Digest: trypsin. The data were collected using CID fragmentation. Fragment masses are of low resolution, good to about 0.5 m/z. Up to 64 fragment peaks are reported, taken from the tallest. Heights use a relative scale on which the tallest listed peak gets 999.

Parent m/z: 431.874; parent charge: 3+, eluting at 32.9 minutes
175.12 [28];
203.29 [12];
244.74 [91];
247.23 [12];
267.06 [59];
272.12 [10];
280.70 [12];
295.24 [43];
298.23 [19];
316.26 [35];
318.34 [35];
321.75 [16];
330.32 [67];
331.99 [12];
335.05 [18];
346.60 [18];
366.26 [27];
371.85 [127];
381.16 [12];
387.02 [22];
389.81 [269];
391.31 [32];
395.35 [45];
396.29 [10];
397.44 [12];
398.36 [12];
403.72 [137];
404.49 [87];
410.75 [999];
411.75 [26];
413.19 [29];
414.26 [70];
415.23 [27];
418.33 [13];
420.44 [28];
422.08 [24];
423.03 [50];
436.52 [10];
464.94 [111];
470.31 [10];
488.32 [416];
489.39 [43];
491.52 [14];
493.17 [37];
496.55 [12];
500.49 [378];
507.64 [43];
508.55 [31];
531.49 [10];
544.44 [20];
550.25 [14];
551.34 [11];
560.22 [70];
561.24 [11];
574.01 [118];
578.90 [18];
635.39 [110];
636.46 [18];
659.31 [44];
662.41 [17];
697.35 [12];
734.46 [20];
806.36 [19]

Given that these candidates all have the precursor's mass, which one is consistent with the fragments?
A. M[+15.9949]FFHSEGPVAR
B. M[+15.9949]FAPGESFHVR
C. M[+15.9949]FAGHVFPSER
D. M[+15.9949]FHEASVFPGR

Option C.

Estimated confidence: secure
Peak labels:
175.12: y1
244.74: y4(2+)
295.24: b2
318.34: y5(2+)
330.32: b6(2+)
366.26: b3
391.31: y3
403.72: b7(2+)
464.94: y8(2+)
488.32: y4
489.39: y4+i
500.49: y9(2+)
574.01: y10(2+)
635.39: y5
636.46: y5+i
659.31: b6
734.46: y6